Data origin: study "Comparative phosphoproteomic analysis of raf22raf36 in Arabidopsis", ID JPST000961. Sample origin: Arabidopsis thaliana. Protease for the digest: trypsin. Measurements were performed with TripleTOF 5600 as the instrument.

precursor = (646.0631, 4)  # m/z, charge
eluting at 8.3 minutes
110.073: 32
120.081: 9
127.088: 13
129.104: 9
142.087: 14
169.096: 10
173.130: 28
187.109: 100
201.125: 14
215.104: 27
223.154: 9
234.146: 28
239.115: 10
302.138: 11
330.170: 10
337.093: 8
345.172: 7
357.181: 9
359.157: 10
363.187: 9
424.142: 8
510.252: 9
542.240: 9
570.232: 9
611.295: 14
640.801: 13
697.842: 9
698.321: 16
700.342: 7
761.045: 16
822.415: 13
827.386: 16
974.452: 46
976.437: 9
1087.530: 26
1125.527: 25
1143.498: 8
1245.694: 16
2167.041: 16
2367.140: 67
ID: DVSIENLHQGYTHIFESTFESK
Estimated confidence: high
Other contenders: n/a
Mods: none
Chemical formula: C115H169N29O39
Mass error: +3.9 ppm
Explained intensity: 69%
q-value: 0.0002
Precursor neutral mass: 2580.223 Da
Annotated peaks: 110.07 Imm-H; 120.08 Imm-F; 129.10 y1-H2O; 173.13 SI-CO internal; 187.11 a2; 201.13 SI internal; 215.10 b2; 234.15 y2; 239.12 TH internal; 302.14 b3; 330.17 SIE internal; 345.17 y3-H2O; 357.18 IEN internal; 363.19 y3; 510.25 y4; 611.30 y5; 827.39 y7; 974.45 y8; 1087.53 y9; 2167.04 y18; 2367.14 y20